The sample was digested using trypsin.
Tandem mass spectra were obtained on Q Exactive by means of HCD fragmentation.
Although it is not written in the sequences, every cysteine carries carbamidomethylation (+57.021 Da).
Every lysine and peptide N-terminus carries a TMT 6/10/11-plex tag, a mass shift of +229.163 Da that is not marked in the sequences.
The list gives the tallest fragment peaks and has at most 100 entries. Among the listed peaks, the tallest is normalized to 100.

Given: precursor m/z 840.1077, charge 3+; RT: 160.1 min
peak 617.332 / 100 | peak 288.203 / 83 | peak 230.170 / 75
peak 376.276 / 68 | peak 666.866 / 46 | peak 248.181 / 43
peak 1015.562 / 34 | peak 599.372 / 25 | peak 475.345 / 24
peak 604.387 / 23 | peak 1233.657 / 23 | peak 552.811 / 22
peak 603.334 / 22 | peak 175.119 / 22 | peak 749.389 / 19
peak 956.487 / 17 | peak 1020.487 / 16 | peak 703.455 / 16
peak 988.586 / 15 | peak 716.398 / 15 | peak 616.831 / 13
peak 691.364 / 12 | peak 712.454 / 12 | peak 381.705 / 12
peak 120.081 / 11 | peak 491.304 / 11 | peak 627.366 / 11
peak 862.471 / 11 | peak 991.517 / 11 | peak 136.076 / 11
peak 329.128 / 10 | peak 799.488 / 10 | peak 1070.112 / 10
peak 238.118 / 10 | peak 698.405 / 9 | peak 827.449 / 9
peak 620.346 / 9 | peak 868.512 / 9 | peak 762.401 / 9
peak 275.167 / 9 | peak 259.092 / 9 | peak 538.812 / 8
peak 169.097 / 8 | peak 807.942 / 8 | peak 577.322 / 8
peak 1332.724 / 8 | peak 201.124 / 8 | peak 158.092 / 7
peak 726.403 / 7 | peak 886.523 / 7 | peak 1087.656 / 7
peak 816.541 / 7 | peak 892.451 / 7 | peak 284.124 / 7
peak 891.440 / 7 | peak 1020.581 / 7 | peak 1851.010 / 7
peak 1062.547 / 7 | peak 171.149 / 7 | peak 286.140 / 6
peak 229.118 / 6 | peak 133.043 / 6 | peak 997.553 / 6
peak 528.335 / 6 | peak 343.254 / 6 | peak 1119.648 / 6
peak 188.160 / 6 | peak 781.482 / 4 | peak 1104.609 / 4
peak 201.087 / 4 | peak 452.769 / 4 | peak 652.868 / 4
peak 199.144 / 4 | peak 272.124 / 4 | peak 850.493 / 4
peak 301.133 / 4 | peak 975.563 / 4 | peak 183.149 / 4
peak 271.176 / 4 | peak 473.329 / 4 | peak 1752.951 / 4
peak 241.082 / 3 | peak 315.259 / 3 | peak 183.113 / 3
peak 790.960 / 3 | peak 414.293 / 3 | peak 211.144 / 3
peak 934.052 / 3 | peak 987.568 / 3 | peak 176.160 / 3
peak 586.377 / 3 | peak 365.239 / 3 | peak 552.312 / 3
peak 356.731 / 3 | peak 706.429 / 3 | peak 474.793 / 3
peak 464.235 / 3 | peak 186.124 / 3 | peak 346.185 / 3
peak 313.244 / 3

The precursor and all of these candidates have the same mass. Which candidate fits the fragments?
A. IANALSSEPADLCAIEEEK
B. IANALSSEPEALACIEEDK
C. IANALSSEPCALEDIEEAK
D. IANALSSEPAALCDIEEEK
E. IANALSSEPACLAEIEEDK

E

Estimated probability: 0.99
What each peak is: y1 = 376.276, y2 = 491.304, y3 = 620.346, y4 = 749.389, y5 = 862.471, y6 = 991.517, y7 = 1062.547, b1 = 343.254, b2 = 414.293, b3 = 528.335, b4 = 599.372, b5 = 712.454, b6 = 799.488, b7 = 886.523, b8 = 1015.562, b6-18 = 781.482, b7-18 = 868.512, b8-18 = 997.553, a1 = 315.259, a8 = 987.568, int(PAC) = 329.128, imm. C(cam) = 133.043, tag ion = 230.170